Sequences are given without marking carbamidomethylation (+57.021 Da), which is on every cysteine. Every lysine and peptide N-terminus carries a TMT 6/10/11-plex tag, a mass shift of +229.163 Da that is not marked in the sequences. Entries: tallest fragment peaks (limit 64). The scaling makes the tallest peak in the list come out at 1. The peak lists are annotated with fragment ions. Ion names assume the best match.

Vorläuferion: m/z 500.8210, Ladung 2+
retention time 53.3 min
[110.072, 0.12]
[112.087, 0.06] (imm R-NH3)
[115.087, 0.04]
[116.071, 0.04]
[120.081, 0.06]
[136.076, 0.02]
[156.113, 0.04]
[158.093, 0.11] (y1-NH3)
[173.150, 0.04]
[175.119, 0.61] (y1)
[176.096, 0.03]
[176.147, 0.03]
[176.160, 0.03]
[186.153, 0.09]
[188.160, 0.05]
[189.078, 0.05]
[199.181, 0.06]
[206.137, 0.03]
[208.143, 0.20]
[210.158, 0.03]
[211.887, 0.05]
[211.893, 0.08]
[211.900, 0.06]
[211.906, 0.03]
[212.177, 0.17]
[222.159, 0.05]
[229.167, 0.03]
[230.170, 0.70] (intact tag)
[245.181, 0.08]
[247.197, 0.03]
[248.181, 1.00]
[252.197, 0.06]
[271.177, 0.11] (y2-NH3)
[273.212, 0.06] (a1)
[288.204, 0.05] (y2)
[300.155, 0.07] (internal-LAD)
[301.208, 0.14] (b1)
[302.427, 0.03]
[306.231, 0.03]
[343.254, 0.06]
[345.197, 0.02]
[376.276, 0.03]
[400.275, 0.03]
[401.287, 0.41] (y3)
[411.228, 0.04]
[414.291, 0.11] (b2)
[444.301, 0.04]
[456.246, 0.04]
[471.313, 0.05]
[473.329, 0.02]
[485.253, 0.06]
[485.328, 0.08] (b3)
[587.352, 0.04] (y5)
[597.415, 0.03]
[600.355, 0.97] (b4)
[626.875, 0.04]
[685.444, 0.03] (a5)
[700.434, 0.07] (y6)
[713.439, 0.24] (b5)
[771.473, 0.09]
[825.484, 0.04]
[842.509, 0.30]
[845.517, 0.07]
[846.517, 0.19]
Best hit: ALADIIR
Confidence: very high
Chemical formula: C42[13C]4H82N11[15N]O12; Theoretical neutral mass: 999.6280 Da; Mass error: -0.5 ppm; Protein: Large ribosomal subunit protein uL23 (rplW, Q31L09); Residues: 8-14; Neutral mass: 999.627 Da; Residues the ladder does not order: none

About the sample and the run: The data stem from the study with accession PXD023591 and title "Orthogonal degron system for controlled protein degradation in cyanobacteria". The sample material stems from Synechococcus elongatus PCC 7942 = FACHB-805. Sample conditions: strain: PCC 7942; method: TMT labelling, nanoLC-MS/MS Q Exactive HF-X, HCD DDA; mixed conditions: uninduced, 2 h induced, 4 h induced degron system (3 replicates each). Digestion of the proteins employed trypsin.